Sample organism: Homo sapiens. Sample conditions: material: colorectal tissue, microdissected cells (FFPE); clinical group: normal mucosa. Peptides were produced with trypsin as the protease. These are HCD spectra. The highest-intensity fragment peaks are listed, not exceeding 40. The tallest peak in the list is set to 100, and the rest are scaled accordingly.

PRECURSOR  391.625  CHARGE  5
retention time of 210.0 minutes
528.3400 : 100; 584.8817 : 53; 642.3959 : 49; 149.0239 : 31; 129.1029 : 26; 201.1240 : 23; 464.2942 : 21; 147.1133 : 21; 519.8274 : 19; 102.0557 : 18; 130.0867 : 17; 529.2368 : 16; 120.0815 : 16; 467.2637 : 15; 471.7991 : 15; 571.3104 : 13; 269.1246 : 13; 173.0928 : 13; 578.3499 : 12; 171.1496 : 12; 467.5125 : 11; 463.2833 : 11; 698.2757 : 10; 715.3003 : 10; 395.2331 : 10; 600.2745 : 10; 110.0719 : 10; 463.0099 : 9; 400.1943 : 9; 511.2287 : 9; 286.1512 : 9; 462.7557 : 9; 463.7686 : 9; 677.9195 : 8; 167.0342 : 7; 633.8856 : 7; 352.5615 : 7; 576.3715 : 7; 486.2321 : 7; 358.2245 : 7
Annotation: y8++ at 528.3400, y9++ at 584.8817, y10++ at 642.3959, y1-H2O at 129.1029, y1 at 147.1133, y8-NH3++ at 519.8274, immonium E at 102.0557, y1-NH3 at 130.0867, internal EREN at 529.2368, y7++ at 471.7991, a2 at 173.0928, y7-NH3++ at 463.2833, b5 at 600.2745, internal REN at 400.1943, internal ER at 286.1512, y11++ at 677.9195, y10-NH3++ at 633.8856, y8+++ at 352.5615, y9-NH3++ at 576.3715, b4 at 486.2321
Potential peptides:
#1 AERENADIIREQIRLK | fairly confident
Molecular formula: C82H144N28O27
Calculated monoisotopic mass: 1953.0756 Da
Bond coverage: 7 of 15
Precursor neutral mass: 1953.089 Da
Stretches of unproven order: A1-E4, R10-L15